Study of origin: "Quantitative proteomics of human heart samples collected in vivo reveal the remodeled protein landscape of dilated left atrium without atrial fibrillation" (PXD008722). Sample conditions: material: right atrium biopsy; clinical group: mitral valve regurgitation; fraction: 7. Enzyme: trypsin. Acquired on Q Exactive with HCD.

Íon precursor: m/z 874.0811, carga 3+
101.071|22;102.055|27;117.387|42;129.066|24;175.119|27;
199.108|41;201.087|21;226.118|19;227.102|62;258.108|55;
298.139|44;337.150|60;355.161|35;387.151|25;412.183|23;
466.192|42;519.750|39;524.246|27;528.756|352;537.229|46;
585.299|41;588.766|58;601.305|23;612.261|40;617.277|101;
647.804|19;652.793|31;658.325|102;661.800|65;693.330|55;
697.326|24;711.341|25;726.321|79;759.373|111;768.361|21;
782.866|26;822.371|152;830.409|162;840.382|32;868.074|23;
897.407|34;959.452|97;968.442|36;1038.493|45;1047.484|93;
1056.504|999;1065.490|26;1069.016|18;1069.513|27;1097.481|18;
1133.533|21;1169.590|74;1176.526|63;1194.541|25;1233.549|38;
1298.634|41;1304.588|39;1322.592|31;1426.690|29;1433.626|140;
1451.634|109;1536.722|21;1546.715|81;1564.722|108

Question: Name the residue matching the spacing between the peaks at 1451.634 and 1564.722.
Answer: The separation is 113.088, consistent with leucine or isoleucine (L/I) at residue mass 113.084.

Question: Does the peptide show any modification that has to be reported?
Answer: Nope.

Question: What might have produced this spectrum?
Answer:
1. EPQEAREPQEGAELPEATGTTSHR [0.99]

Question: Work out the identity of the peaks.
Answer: {"y1": 175.119, "y5": 601.305, "y6": 658.325, "y7": 759.373, "y8": 830.409, "y9": 959.452, "y10": 1056.504, "y10(2+)": 528.756, "y11": 1169.590, "y11(2+)": 585.299, "y12": 1298.634, "y14": 1426.690, "y20(2+)": 1069.016, "y21(2+)": 1133.533, "b2": 227.102, "b3": 355.161, "b6": 711.341, "b7": 840.382, "b9": 1065.490, "b10": 1194.541, "b12": 1322.592, "b12(2+)": 661.800, "b13": 1451.634, "b13(2+)": 726.321, "b14": 1564.722, "b14(2+)": 782.866, "y10-H2O": 1038.493, "y10-H2O(2+)": 519.750, "b3-H2O": 337.150, "b4-H2O": 466.192, "b5-H2O": 537.229, "b6-H2O": 693.330, "b7-H2O": 822.371, "b7-NH3(2+)": 412.183, "b9-H2O": 1047.484, "b9-H2O(2+)": 524.246, "b10-H2O": 1176.526, "b10-H2O(2+)": 588.766, "b11-H2O": 1233.549, "b11-H2O(2+)": 617.277, "b12-H2O": 1304.588, "b12-H2O(2+)": 652.793, "b13-H2O": 1433.626, "b14-H2O": 1546.715, "a1": 102.055, "a2": 199.108, "a14": 1536.722, "precursor-H2O(3+)": 868.074, "GA internal": 129.066, "EA internal": 201.087, "PQ internal": 226.118, "QE internal": 258.108, "PEA internal": 298.139, "EGAE internal": 387.151, "PQEGAE internal": 612.261, "Imm-Q": 101.071, "y20(2+) isotope": 1069.513}

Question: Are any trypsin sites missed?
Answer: 1, on the C-terminal side of R6.

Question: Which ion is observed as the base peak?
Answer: At m/z 1056.504: y10, corresponding to the last 10 residues (PEATGTTSHR), charge 1+.